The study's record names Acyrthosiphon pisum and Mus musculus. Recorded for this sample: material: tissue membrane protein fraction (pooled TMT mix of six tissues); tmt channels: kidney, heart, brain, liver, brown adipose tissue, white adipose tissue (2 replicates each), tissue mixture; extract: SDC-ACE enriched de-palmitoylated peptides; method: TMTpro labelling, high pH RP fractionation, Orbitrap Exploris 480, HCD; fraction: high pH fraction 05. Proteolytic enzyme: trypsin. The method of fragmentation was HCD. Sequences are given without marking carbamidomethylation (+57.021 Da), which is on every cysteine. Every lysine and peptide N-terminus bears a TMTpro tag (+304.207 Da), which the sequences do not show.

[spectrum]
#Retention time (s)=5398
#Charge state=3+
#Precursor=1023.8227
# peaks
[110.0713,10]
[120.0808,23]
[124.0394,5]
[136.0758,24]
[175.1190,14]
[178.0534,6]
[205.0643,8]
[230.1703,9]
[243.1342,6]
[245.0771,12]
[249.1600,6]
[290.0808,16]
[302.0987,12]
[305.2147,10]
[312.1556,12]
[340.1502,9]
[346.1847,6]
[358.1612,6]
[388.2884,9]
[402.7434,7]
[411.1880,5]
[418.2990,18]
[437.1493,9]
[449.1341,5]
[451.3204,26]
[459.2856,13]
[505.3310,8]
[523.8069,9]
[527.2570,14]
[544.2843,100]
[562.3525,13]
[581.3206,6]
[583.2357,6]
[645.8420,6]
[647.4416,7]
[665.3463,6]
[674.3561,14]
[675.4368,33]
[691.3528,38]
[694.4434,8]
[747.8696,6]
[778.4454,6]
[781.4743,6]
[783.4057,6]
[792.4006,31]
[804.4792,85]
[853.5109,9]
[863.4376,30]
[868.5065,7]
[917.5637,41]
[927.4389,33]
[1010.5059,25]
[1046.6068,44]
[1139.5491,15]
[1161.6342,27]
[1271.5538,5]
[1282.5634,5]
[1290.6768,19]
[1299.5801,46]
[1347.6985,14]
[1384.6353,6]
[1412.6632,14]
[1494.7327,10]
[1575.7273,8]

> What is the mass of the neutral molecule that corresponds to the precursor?
Take the m/z, subtract 1.00728, multiply what remains by 3, and you get 3068.446 Da.

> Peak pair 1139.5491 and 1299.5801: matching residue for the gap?
The peaks are 160.0310 apart, matching cysteine (C) with carbamidomethylation with residue mass 160.0306.

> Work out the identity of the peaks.
544.2843 = y5, 804.4792 = b5, 1299.5801 = y11, 1046.6068 = b7, 917.5637 = b6, 691.3528 = y6, 675.4368 = b4, 792.4006 = y7, 863.4376 = y8, 1161.6342 = b8, 1010.5059 = y9, 136.0758 = immonium Y, 120.0808 = immonium F, 1290.6768 = b9, 418.2990 = b1, 290.0808 = internal CE, 1139.5491 = y10, 175.1190 = y1, 1347.6985 = b10, 527.2570 = y5-NH3, 1412.6632 = y12, 562.3525 = b3, 302.0987 = internal DEG, 245.0771 = internal ED, 1494.7327 = b11, 305.2147 = whole tag, 340.1502 = internal LED-H2O, 437.1493 = internal CEF, 1575.7273 = y13, 505.3310 = b2, 205.0643 = internal GM[+15.9949], 647.4416 = a4, 358.1612 = internal LED, 346.1847 = y3, 243.1342 = internal LE, 1282.5634 = y11-NH3, 449.1341 = internal DEGM[+15.9949]

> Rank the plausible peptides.
LSGLELEDEGM[+15.9949]YICEFATFPTGNR, probability 0.99